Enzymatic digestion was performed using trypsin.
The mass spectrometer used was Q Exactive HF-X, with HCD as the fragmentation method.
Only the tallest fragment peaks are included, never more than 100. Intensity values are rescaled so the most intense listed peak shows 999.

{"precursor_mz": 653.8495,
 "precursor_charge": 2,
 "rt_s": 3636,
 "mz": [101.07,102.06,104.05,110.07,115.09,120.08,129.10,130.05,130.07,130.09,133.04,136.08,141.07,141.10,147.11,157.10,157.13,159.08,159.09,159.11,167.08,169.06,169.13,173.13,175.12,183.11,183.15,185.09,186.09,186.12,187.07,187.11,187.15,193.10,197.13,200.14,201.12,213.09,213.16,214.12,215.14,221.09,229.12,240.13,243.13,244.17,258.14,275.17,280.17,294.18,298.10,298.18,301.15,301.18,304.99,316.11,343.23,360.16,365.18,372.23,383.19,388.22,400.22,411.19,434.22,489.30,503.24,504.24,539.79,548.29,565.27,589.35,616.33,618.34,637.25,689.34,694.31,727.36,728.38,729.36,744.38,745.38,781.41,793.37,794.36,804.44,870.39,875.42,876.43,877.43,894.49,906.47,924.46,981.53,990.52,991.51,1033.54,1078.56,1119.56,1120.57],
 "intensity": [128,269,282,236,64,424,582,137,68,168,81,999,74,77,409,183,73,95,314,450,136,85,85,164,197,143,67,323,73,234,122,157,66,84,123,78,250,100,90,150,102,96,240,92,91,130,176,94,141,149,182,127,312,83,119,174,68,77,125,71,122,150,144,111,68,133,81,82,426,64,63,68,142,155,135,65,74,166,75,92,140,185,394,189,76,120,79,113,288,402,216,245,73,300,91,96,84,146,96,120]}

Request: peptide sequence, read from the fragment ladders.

The precursor ion (m/z 653.8495, charge 2+) has a neutral mass of 1305.684 Da.

Here is the y series, read from the C-terminus and starting from water plus a proton (19.018):
y1 147.11: +128.09 = K
y2 275.17: +128.06 = Q
y4 489.30: +214.13 = tentatively L/I + T, order unknown
y5 618.34: +129.04 = E
y6 781.41: +163.07 = Y
y7 894.49: +113.08 = L/I
y8 981.53: +87.04 = S
From the last y ion to the intact peptide (MH+): 325.16 = a stretch that the mass alone does not identify

Series: b; read from: N-terminus; start: a proton (1.007):
b2 229.12: +228.11 = tentatively D + L/I, or E + V, or M + P, order unknown
b(n) 689.34: +460.22 = a stretch that the mass alone does not identify

Joining the ladders at b 229.12 and y 981.53: 97.05 = P

Partial sequence: (228.11 Da)PSLYE(214.13 Da)QK. Any L could be I.

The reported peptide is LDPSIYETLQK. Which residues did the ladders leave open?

228.11: LD, 228.111 by calculation
214.13: TL, 214.132 by calculation
The whole peptide comes to 1305.682 Da, against 1305.684 measured.

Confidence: firm
Fragment matches:
101.07: imm(Q)
102.06: imm(E)
129.10: y1-H2O
130.09: y1-NH3
136.08: imm(Y)
147.11: y1
201.12: a2
229.12: b2
258.14: y2-NH3
275.17: y2
298.18: a3
489.30: y4
539.79: y9²⁺
618.34: y5
689.34: b6
781.41: y6
894.49: y7
981.53: y8
1078.56: y9